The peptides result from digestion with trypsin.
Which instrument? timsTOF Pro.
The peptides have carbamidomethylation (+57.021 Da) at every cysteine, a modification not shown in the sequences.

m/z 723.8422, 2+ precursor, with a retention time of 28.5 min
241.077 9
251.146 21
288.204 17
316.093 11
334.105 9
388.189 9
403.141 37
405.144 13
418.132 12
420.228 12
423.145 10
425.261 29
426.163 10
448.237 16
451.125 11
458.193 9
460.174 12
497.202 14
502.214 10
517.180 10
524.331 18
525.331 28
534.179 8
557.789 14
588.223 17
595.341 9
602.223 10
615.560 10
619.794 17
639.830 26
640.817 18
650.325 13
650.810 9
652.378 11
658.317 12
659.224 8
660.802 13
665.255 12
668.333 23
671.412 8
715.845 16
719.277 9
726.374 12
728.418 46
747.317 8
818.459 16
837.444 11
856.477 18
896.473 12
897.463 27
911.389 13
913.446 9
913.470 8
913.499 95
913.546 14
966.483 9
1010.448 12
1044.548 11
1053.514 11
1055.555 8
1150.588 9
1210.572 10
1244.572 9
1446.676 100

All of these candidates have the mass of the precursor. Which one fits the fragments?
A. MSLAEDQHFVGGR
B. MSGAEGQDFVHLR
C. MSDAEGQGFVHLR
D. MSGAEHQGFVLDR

C - MSDAEGQGFVHLR.

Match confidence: very high, 99%
What each peak is: y2 +LR = 288.204, y3 +H = 425.261, y4 +V = 524.331, y6 +GF = 728.418, y7 +Q = 856.477, y8 +G = 913.499, y12 2+ = 658.317, b3 +MSD = 334.105, b4 +A = 405.144, b5 +E = 534.179, b7 +GQ = 719.277, y7-NH3 2+ = 420.228, y8-NH3 = 896.473, b3-H2O = 316.093, precursor = 1446.676